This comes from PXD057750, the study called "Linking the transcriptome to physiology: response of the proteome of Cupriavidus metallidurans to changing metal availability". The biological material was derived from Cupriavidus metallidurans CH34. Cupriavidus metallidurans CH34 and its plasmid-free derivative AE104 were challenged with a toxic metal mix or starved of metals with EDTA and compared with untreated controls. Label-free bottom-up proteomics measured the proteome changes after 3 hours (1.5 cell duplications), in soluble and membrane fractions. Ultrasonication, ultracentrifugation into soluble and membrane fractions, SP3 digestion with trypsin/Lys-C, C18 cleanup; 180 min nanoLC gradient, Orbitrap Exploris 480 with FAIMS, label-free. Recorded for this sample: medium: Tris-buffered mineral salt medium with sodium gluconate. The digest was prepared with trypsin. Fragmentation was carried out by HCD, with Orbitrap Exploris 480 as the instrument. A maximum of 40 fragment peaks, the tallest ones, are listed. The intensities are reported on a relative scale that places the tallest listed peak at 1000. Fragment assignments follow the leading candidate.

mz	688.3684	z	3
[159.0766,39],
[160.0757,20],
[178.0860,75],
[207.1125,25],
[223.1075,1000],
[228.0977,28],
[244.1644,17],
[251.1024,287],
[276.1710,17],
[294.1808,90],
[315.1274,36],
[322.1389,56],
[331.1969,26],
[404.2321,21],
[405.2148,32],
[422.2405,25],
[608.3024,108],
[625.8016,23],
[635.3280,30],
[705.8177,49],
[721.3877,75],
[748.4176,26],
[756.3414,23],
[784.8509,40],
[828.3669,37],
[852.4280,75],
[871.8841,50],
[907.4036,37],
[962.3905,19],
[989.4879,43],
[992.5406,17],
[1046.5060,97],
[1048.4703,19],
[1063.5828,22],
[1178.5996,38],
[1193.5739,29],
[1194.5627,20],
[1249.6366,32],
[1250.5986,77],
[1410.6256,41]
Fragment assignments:
| m/z | ion |
|---|---|
| 244.16 | y2 |
| 331.20 | y3 |
| 635.33 | b5 |
| 748.42 | b6 |
Rank 1: YRPAFIQGTELNTQISPK
ID confidence: 60%
Other contenders: none found
Precursor neutral mass: 2062.083 Da